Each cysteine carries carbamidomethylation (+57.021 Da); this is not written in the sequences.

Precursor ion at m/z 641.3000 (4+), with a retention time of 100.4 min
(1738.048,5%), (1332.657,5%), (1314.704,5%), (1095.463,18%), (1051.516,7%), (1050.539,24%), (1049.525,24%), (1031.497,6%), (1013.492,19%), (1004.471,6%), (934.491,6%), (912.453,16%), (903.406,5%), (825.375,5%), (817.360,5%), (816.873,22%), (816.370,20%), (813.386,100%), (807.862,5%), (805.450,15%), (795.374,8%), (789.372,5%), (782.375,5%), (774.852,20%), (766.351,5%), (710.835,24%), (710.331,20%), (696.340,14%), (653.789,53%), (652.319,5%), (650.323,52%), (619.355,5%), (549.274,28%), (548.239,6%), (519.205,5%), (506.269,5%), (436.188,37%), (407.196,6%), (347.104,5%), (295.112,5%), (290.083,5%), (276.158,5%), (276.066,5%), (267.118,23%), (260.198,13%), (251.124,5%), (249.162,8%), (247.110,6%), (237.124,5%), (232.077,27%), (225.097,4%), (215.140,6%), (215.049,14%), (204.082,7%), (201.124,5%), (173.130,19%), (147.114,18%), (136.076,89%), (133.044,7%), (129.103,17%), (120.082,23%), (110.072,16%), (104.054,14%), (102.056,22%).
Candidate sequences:
- MYSHPLHNDPNLETVYTLCEK isolated at M+1 90%
Mods: only the fixed ones; Molecular formula: C112H169N29O36S2; Explained intensity: 70%; Bond coverage: 13 of 20; From protein: Exosome RNA helicase MTR4 (MTREX, P42285); Location: 804-824
Peak labels: 147.11 (y1), 276.16 (y2), 436.19 (y3), 549.27 (y4), 650.32 (y5), 813.39 (y6), 407.20 (y6^2), 912.45 (y7), 295.11 (b2), 519.21 (b4), 1095.46 (b9), 548.24 (b9^2), 653.79 (b11^2), 710.33 (b12^2), 774.85 (b13^2), 825.38 (b14^2), 129.10 (y1-H2O), 795.37 (y6-H2O), 782.38 (y13-H2O^2), 816.37 (b14-H2O^2), 267.12 (a2), 173.13 (internal TV-CO), 201.12 (internal TV), 215.14 (internal TL), 225.10 (internal SH), 290.08 (internal CE), 102.06 (Imm-E), 104.05 (Imm-M), 110.07 (Imm-H), 133.04 (Imm-C(cam)), 136.08 (Imm-Y), 710.84 (b12^2 13C), 816.87 (b14-H2O^2 13C)

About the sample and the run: Sampled organism(s): Homo sapiens. enzyme=trypsin. Peptide fragmentation: HCD.